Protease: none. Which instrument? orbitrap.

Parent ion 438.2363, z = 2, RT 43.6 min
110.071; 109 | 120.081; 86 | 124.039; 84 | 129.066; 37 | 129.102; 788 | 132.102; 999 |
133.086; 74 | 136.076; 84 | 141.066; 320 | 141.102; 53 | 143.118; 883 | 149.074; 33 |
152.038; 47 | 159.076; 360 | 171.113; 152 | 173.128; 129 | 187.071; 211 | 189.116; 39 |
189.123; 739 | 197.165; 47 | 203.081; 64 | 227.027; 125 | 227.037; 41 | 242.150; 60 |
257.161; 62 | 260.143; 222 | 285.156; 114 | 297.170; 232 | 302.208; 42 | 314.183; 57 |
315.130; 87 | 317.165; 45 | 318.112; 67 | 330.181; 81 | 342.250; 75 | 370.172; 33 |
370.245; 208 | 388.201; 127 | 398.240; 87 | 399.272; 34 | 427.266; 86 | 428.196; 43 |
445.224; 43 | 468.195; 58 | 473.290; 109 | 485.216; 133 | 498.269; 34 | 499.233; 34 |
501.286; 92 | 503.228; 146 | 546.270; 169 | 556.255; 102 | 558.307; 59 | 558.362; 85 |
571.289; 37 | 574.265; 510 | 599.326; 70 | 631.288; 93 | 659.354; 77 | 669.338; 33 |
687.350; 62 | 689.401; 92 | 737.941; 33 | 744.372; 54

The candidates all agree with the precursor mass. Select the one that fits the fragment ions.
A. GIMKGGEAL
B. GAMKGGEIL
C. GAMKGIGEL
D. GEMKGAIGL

D, that is, GEMKGAIGL.

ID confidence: very strong
Peaks accounted for:
- y1, 132.102
- y2, 189.123
- y3, 302.208
- y6, 558.362
- y7, 689.401
- b2, 187.071
- b3, 318.112
- b5, 503.228
- b6, 574.265
- b7, 687.350
- b8, 744.372
- y2-H2O, 171.113
- b4-H2O, 428.196
- b5-H2O, 485.216
- b6-H2O, 556.255
- b7-H2O, 669.338
- a2, 159.076
- a6, 546.270
- a7, 659.354
- int(GAI), 242.150
- int(KGA), 257.161
- int(MKG), 317.165
- int(KGAI), 370.245
- int(MKGA), 388.201